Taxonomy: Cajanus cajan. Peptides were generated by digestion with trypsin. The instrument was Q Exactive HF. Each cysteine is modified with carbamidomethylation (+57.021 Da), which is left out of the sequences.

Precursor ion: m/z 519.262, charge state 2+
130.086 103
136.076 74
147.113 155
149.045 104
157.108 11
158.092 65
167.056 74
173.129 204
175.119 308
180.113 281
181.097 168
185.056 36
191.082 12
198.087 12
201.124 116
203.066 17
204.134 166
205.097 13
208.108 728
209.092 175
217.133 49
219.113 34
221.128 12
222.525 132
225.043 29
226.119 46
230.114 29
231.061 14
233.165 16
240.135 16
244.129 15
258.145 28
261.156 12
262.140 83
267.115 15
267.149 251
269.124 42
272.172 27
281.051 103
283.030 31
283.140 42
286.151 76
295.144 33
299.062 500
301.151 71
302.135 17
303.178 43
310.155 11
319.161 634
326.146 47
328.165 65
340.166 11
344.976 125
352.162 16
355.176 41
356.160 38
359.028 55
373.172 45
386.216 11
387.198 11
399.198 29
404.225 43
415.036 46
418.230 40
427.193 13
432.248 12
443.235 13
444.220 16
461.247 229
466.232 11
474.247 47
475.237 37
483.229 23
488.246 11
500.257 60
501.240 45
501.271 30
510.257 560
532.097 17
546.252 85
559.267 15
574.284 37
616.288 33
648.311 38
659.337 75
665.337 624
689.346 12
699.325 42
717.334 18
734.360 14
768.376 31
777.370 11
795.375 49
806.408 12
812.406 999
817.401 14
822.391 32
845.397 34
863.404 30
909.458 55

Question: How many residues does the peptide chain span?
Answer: Number of residues: 9.

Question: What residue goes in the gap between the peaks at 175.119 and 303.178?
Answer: A residue mass of 128.059, that of glutamine (Q), matches the observed gap of 128.059.

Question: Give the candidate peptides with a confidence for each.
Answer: QPFFGGTQR
Assignment confidence: 0.99

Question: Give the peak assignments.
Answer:
- y1, 175.119
- y2, 303.178
- y3, 404.225
- y4, 461.247
- y6, 665.337
- y7, 812.406
- y8, 909.458
- b2, 226.119
- b8, 863.404
- y1-18, 157.108
- y1-17, 158.092
- y2-17, 286.151
- y3-18, 386.216
- y3-17, 387.198
- y4-18, 443.235
- y4-17, 444.220
- y5-18, 500.257
- y5-17, 501.240
- y6-17, 648.311
- y7-17, 795.375
- b2-18, 208.108
- b2-17, 209.092
- b3-18, 355.176
- b3-17, 356.160
- b5-18, 559.267
- b6-18, 616.288
- b7-18, 717.334
- b8-18, 845.397
- precursor-18^2, 510.257
- internal-FG, 205.097
- internal-TQ, 230.114
- internal-FF-28, 267.149
- internal-FF, 295.144

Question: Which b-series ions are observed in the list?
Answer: b2 and b8.